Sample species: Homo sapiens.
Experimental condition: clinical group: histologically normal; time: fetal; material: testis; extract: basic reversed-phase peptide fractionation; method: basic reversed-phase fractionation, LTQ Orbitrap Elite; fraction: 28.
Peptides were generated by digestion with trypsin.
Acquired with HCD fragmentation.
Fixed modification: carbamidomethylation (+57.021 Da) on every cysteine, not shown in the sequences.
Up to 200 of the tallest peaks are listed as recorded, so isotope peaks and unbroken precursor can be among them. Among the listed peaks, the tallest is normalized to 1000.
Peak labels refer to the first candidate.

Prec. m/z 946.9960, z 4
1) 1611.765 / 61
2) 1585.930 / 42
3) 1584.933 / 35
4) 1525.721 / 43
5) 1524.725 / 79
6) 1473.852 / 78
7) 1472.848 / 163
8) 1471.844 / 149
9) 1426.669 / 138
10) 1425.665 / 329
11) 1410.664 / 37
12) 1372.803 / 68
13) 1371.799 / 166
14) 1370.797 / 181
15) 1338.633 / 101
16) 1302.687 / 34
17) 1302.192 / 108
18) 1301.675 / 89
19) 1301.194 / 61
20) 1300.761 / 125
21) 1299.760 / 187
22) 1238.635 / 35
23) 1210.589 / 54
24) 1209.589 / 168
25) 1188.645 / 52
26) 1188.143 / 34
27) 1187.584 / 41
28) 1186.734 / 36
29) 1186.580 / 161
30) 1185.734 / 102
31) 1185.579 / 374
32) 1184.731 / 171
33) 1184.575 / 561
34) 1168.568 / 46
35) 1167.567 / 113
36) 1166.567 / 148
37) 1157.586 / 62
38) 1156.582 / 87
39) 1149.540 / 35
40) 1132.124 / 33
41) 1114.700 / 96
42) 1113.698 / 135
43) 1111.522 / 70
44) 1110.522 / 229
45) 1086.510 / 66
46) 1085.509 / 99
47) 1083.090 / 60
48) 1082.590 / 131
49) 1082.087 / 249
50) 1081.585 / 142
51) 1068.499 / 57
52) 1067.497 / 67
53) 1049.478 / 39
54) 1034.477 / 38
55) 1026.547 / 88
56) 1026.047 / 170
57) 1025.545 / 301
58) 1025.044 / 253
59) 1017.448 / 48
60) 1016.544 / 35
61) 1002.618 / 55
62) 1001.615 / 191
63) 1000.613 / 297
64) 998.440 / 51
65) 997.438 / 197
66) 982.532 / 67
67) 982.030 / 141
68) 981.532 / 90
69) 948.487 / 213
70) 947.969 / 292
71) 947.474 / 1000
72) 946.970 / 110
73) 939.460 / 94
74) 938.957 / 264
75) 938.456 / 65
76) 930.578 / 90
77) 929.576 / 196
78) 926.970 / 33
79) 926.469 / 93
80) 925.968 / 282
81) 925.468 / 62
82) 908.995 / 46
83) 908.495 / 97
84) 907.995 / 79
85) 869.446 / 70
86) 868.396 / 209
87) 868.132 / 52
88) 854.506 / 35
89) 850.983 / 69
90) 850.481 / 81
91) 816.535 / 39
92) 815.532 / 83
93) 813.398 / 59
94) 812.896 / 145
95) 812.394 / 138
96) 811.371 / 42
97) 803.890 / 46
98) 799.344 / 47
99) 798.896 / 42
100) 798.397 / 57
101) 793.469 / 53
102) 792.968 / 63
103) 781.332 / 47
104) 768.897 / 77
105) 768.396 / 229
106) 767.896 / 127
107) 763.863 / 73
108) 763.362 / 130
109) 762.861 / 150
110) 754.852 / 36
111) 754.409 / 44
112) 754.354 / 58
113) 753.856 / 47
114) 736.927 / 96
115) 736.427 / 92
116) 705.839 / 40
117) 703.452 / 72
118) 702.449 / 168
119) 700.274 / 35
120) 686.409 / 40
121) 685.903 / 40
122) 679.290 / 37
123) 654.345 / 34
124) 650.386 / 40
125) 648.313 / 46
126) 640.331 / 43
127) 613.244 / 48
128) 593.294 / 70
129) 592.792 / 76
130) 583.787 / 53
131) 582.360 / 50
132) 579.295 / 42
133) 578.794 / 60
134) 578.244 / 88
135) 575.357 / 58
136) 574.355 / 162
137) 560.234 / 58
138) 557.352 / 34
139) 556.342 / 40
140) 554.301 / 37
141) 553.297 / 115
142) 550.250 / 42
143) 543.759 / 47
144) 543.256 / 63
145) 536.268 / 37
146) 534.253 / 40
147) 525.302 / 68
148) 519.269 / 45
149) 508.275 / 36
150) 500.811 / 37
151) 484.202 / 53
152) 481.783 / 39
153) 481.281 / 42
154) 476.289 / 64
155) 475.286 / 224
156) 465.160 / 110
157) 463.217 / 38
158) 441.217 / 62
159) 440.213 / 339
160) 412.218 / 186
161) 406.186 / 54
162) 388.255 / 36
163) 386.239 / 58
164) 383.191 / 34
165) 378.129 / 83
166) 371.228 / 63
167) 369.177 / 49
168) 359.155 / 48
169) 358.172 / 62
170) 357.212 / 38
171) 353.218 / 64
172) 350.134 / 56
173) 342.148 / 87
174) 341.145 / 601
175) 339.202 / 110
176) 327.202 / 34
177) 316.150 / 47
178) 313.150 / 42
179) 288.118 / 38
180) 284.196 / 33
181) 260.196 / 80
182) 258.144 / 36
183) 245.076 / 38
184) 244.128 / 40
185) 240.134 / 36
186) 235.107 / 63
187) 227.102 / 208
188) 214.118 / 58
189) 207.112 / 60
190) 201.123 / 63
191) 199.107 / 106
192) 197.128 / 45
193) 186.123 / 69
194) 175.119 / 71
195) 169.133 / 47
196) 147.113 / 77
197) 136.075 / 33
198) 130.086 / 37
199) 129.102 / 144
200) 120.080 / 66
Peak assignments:
147.11: y_1 +K
260.20: y_2 +I
388.26: y_3 +Q
475.29: y_4 +S
574.36: y_5 +V
702.45: y_6 +K
815.53: y_7 +L
929.58: y_8 +N
1000.61: y_9 +A
500.81: y_9++
1113.70: y_10 +L
557.35: y_10++
1184.73: y_11 +A
1299.76: y_12 +D
650.39: y_12++
1370.80: y_13 +A
685.90: y_13++
1471.84: y_14 +T
736.43: y_14++
1584.93: y_15 +L
792.97: y_15++
850.48: y_16++ +D
908.00: y_17++ +D
981.53: y_18++ +F
1025.04: y_19++ +S
1081.59: y_20++ +L
1188.14: y_22++ +NV
1301.19: y_24++ +PE
129.10: b_2++ +KK
386.24: b_3 +E
582.36: b_5 +PV
754.41: b_7 +GD
1085.51: b_10 +DES
543.26: b_10++
1184.58: b_11 +V
592.79: b_11++
1410.66: b_13 +PE
705.84: b_13++
1524.73: b_14 +N
762.86: b_14++
812.39: b_15++ +V
130.09: y_1-NH3
371.23: y_3-NH3
556.34: y_5-H2O
1067.50: b_10-H2O
534.25: b_10-H2O++
1166.57: b_11-H2O
583.79: b_11-H2O++
753.86: b_14-H2O++
754.35: b_14-NH3++
1156.58: a_11
169.13: int(PV-CO)
186.12: int(NV-CO)
197.13: int(PV)
199.11: int(EP-CO)
201.12: int(LS)
207.11: int(SF-CO)
214.12: int(NV)
227.10: int(EP)
235.11: int(SF)
240.13: int(KE-H2O)
245.08: int(DE)
258.14: int(KE)
288.12: int(TAD)
316.15: int(ESV)
327.20: int(NVL)
341.15: int(PEN)
350.13: int(SFD)
359.16: int(TADA)
369.18: int(PVGD)
378.13: int(FDD)
383.19: int(EPVG)
440.21: int(VPEN)
463.22: int(LSFD)
465.16: int(SFDD)
484.20: int(PVGDD)
553.30: int(PENVL)
613.24: int(PVGDDE)
640.33: int(PENVLS)
120.08: immonium F
342.15: int(PEN) isotope
441.22: int(VPEN) isotope
476.29: y_4 isotope
543.76: b_10++ isotope
554.30: int(PENVL) isotope
575.36: y_5 isotope
593.29: b_11++ isotope
686.41: y_13++ isotope
703.45: y_6 isotope
736.93: y_14++ isotope
754.85: b_14-NH3++ isotope
763.36: b_14++ isotope
763.86: b_14++ 2nd isotope
793.47: y_15++ isotope
812.90: b_15++ isotope
813.40: b_15++ 2nd isotope
816.54: y_7 isotope
850.98: y_16++ isotope
908.50: y_17++ isotope
909.00: y_17++ 2nd isotope
930.58: y_8 isotope
982.03: y_18++ isotope
982.53: y_18++ 2nd isotope
1001.62: y_9 isotope
1002.62: y_9 2nd isotope
1025.55: y_19++ isotope
1026.05: y_19++ 2nd isotope
1026.55: y_19++ 3rd isotope
1068.50: b_10-H2O isotope
1082.09: y_20++ isotope
1082.59: y_20++ 2nd isotope
1083.09: y_20++ 3rd isotope
1086.51: b_10 isotope
1114.70: y_10 isotope
1157.59: a_11 isotope
1167.57: b_11-H2O isotope
1168.57: b_11-H2O 2nd isotope
1185.58: b_11 isotope
1185.73: y_11 isotope
1186.58: b_11 2nd isotope
1186.73: y_11 2nd isotope
1187.58: b_11 3rd isotope
1188.65: y_22++ isotope
1300.76: y_12 isotope
1371.80: y_13 isotope
1372.80: y_13 2nd isotope
1472.85: y_14 isotope
1473.85: y_14 2nd isotope
1525.72: b_14 isotope
1585.93: y_15 isotope
Best hit: KKEPVGDDESVPENVLSFDDLTADALANLKVSQIK (confidence 0.99)
PTMs: none; Intensity explained: 65%; From protein: Serine--tRNA ligase, cytoplasmic (SARS1, P49591); Residues: 70-104; Measured neutral mass: 3783.955 Da; Stretches of unproven order: P4-V5, G6-D7, D8-S10, P12-E13